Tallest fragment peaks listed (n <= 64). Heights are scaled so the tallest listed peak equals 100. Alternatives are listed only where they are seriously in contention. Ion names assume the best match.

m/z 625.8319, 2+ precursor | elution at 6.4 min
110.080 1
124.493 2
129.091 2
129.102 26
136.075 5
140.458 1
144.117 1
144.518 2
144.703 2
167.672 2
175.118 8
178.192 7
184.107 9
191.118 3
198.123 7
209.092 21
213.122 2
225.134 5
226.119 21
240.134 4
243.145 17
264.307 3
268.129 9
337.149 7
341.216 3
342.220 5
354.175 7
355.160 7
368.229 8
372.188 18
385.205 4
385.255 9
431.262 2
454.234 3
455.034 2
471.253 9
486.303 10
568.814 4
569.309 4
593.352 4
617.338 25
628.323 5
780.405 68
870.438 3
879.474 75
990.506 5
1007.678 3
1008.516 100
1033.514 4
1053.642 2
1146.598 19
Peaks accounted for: y1 at 175.12 | y3 at 385.26 | y4 at 486.30 | y5 at 617.34 | y6 at 780.41 | y7 at 879.47 | y8 at 1008.52 | y9²⁺ at 568.81 | b2 at 243.15 | b3 at 372.19 | b4 at 471.25 | y3-NH3 at 368.23 | y8-H2O at 990.51 | b2-H2O at 225.13 | b2-NH3 at 226.12 | b3-H2O at 354.18 | b3-NH3 at 355.16 | b4-NH3 at 454.23 | imm. Y at 136.08
Possible identities:
1) NKEVYMTPLR - confident, 99%
Modifications: none
Chemical formula: C55H91N15O16S
Theoretical neutral mass: 1249.6489 Da
Precursor error: +0.3 ppm
Intensity explained: 70%
Precursor neutral mass: 1249.649 Da

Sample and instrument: Proteolysis was carried out with trypsin. MS instrument: Orbitrap Fusion Lumos.